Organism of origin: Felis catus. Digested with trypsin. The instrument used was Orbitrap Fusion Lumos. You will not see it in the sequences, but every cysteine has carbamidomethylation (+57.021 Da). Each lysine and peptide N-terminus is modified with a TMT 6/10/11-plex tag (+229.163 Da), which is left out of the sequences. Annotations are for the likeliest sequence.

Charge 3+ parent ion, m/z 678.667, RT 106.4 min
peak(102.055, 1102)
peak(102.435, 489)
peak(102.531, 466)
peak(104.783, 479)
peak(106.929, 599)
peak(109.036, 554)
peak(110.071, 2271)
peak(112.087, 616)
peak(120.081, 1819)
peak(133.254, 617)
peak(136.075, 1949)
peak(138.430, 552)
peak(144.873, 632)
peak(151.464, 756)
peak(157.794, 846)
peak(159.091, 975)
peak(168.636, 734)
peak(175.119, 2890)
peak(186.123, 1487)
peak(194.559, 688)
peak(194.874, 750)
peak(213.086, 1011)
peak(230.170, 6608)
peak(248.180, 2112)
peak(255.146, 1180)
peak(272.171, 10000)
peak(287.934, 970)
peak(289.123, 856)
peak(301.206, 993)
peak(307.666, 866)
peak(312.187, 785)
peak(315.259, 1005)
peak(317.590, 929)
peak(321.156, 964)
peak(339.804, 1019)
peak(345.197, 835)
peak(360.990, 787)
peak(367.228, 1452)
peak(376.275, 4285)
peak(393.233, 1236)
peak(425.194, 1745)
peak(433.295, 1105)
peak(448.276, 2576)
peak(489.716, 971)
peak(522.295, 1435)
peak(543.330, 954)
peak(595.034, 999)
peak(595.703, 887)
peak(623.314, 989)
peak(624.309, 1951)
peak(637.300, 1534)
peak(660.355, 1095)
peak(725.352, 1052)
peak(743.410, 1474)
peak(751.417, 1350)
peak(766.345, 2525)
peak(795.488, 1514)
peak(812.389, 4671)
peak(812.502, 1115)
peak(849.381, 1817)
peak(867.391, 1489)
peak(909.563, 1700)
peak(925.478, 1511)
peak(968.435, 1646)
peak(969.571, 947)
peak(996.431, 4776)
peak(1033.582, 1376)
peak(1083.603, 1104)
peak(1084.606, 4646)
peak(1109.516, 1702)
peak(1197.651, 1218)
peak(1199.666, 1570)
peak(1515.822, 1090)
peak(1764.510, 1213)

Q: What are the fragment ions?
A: Imm-E 102.06 | Imm-R-NH3 112.09 | Imm-Y 136.08 | y1 175.12 | cleaved tag 230.17 | y2-NH3 321.16 | b1 345.20 | y5 624.31 | b3 637.30 | y6 725.35 | b4 766.35 | y7 812.39 | b5-H2O 849.38 | b5 867.39 | y8 925.48 | a6 968.44 | b6 996.43 | b7 1109.52

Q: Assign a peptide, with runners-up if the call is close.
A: DYEETELISTTANYR 99%

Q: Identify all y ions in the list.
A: y1, y5, y6, y7 and y8.

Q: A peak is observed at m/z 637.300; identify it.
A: mz=637.300; ion=b3; description=the first 3 residues (DYE), charge 1+

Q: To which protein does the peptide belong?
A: IK cytokine (IK, A0ABI8AAY7), residues 113 to 127.

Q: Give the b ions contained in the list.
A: b1, b3, b4, b5, b6 and b7.